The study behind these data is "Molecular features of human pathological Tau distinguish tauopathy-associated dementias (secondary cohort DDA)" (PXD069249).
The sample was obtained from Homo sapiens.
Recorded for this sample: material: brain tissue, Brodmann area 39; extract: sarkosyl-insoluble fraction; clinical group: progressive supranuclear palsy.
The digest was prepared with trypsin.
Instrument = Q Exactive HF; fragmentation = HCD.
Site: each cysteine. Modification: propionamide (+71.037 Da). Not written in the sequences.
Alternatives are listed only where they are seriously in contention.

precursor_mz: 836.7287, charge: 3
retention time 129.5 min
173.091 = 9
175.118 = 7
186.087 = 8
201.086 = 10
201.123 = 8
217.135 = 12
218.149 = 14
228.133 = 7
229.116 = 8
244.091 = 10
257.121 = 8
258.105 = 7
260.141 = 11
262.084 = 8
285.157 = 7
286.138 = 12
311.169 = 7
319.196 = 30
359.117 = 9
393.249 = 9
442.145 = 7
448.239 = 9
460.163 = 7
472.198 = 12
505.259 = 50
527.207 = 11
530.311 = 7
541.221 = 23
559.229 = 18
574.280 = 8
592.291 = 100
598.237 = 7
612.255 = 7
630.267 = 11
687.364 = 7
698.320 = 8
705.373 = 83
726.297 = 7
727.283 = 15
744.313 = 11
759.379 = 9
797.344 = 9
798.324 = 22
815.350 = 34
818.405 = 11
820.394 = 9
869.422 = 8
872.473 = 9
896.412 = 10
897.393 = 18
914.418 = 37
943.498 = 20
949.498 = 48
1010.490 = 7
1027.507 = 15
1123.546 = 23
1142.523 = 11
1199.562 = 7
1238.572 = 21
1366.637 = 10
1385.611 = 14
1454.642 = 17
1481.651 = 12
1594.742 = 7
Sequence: AEGSDVANAVLDGADCIMLSGETAK (0.99)
Share of listed intensity explained: 80%; Source protein: Pyruvate kinase PKM (PKM, P14618); Position in protein: 343-367; Protein's organism: Homo sapiens; Residues whose order the peaks leave open: A1-E2, S4-D5, I17-M18, A24-K25
What each peak is: 218.149: y2, 319.196: y3, 448.239: y4, 505.259: y5, 592.291: y6, 705.373: y7, 949.498: y9, 1123.546: y10, 1238.572: y11, 1366.637: y13, 1481.651: y14, 1594.742: y15, 201.086: b2, 258.105: b3, 460.163: b5, 559.229: b6, 630.267: b7, 744.313: b8, 815.350: b9, 914.418: b10, 1027.507: b11, 1142.523: b12, 1199.562: b13, 1385.611: b15, 201.123: y2-NH3, 574.280: y6-H2O, 687.364: y7-H2O, 818.405: y8-H2O, 541.221: b6-H2O, 612.255: b7-H2O, 726.297: b8-H2O, 727.283: b8-NH3, 797.344: b9-H2O, 798.324: b9-NH3, 896.412: b10-H2O, 897.393: b10-NH3, 173.091: a2, 186.087: internal-AN, 229.116: internal-LD, 244.091: internal-DGA, 257.121: internal-ANA, 286.138: internal-DVA, 359.117: internal-DGAD